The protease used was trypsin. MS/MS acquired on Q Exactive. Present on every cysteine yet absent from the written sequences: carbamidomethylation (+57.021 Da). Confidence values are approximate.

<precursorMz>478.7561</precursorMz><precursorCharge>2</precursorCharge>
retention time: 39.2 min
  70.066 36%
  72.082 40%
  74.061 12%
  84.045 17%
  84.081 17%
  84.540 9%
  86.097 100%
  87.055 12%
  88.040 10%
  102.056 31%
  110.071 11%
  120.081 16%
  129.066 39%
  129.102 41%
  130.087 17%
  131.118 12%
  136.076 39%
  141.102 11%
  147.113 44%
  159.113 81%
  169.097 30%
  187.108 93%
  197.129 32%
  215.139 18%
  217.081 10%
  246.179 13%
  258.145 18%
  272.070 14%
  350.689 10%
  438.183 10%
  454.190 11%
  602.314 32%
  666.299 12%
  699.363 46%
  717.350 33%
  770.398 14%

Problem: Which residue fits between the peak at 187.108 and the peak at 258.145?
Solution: The gap amounts to 71.037; the matching residue is alanine (A) at residue mass 71.037.

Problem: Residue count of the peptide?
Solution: Its length is 10 residues.

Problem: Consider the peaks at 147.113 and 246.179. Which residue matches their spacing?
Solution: The interval measures 99.066 and matches valine (V), residue mass 99.068.

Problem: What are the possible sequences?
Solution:
* SVAPPGSDVK: near certain

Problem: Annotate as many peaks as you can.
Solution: imm(P) at 70.066 | imm(V) at 72.082 | imm(K-NH3) at 84.081 | imm(D) at 88.040 | y1-H2O at 129.102 | y1-NH3 at 130.087 | y1 at 147.113 | a2 at 159.113 | b2-H2O at 169.097 | b2 at 187.108 | y2 at 246.179 | b3 at 258.145 | internal PPGSD at 454.190 | y6 at 602.314 | y7 at 699.363 | y8 at 770.398

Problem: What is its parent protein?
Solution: Acetyl-coenzyme A synthetase (ACS2_2, B8BZT4, Thalassiosira pseudonana), residues 288 to 297.